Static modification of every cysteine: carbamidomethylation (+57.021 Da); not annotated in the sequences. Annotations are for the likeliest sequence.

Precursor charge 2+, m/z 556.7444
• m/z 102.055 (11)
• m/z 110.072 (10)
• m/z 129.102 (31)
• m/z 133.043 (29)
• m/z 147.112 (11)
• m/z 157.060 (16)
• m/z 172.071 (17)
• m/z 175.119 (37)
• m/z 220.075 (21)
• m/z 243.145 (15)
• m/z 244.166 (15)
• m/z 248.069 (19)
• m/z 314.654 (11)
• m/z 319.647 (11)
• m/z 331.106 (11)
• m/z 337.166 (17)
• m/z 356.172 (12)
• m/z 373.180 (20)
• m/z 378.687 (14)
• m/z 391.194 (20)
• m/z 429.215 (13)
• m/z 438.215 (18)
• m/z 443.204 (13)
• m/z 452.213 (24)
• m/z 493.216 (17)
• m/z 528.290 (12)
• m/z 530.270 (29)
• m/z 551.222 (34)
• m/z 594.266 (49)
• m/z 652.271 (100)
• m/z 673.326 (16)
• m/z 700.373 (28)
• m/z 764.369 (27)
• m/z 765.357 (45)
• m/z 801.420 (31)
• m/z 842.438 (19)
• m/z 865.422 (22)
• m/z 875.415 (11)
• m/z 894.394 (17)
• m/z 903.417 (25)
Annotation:
- y1 +R, 175.119
- y4 +GM[+15.9949]N, 493.216
- y5 +T, 594.266
- y7 +GI, 764.369
- y8 +T, 865.422
- b2 +CS, 248.069
- y5-CH4SO, 530.270
- y7-CH4SO, 700.373
- y8-CH4SO, 801.420
- b3-H2O, 331.106
- a1, 133.043
- a2, 220.075
Peptide matches:
- CSTGITGM[+15.9949]NR (confidence 99%)
Mods: oxidation on M8
Chemical formula: C41H73N15O17S2
Theoretical neutral mass: 1111.4750 Da
Explained intensity: 36%
Cleavages seen: 5 of 9
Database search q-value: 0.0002
Organism: Mus musculus
Residues the ladder does not order: C1-S2, G4-I5, G7-N9

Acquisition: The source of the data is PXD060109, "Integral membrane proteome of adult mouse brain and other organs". Source organism: Mus musculus. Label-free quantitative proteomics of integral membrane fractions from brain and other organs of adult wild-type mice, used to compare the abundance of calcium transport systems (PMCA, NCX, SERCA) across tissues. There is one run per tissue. Experimental condition: genotype: wild type; material: intestine; extract: integral membrane fraction (carbonate-extracted); time: adult. Protease: trypsin.